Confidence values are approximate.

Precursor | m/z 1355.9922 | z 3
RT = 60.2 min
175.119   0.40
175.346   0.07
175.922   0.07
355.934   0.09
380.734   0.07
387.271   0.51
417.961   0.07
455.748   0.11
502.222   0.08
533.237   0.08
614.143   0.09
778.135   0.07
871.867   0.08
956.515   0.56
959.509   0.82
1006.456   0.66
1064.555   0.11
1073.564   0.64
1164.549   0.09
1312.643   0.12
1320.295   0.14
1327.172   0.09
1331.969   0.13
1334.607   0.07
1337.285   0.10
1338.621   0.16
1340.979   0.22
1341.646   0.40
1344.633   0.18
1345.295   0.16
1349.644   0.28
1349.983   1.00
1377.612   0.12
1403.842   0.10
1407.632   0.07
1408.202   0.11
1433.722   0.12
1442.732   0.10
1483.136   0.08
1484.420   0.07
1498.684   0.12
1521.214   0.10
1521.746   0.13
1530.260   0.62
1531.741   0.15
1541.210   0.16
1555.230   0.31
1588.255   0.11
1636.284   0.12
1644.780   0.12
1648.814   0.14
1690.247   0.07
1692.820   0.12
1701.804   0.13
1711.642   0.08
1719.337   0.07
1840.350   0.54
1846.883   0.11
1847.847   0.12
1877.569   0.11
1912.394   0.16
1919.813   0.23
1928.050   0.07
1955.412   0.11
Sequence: SREYQLNDSASYYLNDLDRISQSNYIPTQQDVLR with an M+1 precursor
Probability: 0.90
Precursor neutral mass: 4064.955 Da (M+1 peak); Order not fixed by the main ion series: S1-E3, Y4-L6, N7-D8, S9-D16, L17-D18, R19-I20, S21-Q22, S23-Y25, P27-D31, V32-L33
Ions assigned: y1 at 175.119, y3 at 387.271, y8 at 956.515, y16²⁺ at 959.509, b8 at 1006.456, y18-H2O²⁺ at 1064.555, y18²⁺ at 1073.564, precursor-H2O³⁺ at 1349.644, precursor-NH3³⁺ at 1349.983, y12 at 1433.722, y24-NH3²⁺ at 1442.732, b25²⁺ at 1498.684, y26-NH3²⁺ at 1521.746, y26²⁺ at 1530.260, b26²⁺ at 1555.230, y28-NH3²⁺ at 1636.284, y28²⁺ at 1644.780, y14 at 1648.814, y29-NH3²⁺ at 1692.820, y31²⁺ at 1846.883, b16 at 1919.813

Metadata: Derived from Homo sapiens. Recorded for this sample: clinical group: histologically normal; time: fetal; material: testis; extract: basic reversed-phase peptide fractionation; method: basic reversed-phase fractionation, LTQ Orbitrap Elite; fraction: 11. Proteins were proteolysed with trypsin. Fragmentation | HCD.